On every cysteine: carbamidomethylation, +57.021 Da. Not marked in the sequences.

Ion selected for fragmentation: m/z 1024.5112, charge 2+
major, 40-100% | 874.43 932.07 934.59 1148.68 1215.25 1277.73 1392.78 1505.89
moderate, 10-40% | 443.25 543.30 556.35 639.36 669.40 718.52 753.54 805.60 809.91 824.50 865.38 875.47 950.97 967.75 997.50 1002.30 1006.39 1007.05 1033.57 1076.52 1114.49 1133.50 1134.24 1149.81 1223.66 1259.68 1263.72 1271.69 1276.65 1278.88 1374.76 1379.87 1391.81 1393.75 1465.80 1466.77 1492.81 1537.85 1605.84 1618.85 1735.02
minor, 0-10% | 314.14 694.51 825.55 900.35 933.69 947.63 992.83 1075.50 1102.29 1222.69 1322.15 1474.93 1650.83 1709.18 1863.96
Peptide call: NADELLDEDVEK[+8.0142]LIEER[+10.0083]
Conf.: 99%
Molecular formula: C73[13C]12H140N16[15N]6O35
Theoretical neutral mass: 2047.0076 Da
Precursor error: +0.1 ppm
Backbone bonds with an ion: 16 of 16
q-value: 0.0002
Protein match: Cysteine--tRNA ligase (cysS, A6QEI2)
Location: 412-428
Taxon: Staphylococcus aureus
Neutral mass: 2047.008 Da
Order not fixed by the main ion series: none
Identified fragments: 314.14 y2, 443.25 y3, 556.35 y4, 669.40 y5, 805.60 y6, 934.59 y7, 1033.57 y8, 1148.68 y9, 1277.73 y10, 1392.78 y11, 1505.89 y12, 753.54 y12++, 1618.85 y13, 809.91 y13++, 874.43 y14++, 932.07 y15++, 967.75 y16++, 543.30 b5, 900.35 b8, 1114.49 b10, 1492.81 b13, 1605.84 b14, 1735.02 b15, 1863.96 b16, 1259.68 y10-H2O, 1374.76 y11-H2O, 639.36 b6-NH3, 997.50 b9-H2O, 1149.81 y9 M+1, 1278.88 y10 M+1, 1393.75 y11 M+1

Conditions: Sample source (organism): Staphylococcus aureus subsp. aureus str. Newman. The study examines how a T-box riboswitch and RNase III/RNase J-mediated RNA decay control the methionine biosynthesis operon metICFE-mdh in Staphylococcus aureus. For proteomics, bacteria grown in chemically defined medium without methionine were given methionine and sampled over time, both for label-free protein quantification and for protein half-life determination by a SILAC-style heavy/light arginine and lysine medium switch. Sample conditions: strain: Newman; material: cells; medium: chemically defined medium without methionine; treatment: methionine addition after methionine deprivation; dose: 10 mM methionine. Protease: trypsin. Fragments were measured at unit resolution, so match them within 0.5 m/z.